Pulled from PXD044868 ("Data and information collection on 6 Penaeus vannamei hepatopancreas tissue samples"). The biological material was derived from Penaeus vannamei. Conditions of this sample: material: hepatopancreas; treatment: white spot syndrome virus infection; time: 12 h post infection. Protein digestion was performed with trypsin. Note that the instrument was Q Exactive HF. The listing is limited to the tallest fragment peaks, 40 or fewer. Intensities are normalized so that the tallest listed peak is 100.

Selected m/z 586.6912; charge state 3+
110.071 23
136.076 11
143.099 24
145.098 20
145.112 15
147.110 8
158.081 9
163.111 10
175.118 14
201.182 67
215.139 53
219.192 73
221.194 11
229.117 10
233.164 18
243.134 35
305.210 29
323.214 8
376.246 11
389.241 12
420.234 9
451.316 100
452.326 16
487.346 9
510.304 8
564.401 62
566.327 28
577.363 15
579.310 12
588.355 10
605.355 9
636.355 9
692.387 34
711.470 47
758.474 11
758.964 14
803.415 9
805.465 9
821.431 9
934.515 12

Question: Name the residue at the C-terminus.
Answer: Lysine [K].

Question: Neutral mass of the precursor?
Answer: 1757.052 Da, the result of (m/z minus 1.00728) times 3.

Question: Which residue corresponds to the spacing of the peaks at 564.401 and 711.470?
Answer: Gap: 147.069 | Match: phenylalanine (F) | Residue mass: 147.068

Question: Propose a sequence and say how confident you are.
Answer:
* IESGK(itraq8)DLFIK(itraq8), probability 99%

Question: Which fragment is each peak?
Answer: y1 (451.316), y2 (564.401), y3 (711.470), y8++ (758.474), b2 (243.134), b6 (934.515), a2 (215.139), internal SGK(itraq8) (577.363), internal GK(itraq8)D (605.355), internal SGK(itraq8)D (692.387), tag ion (305.210)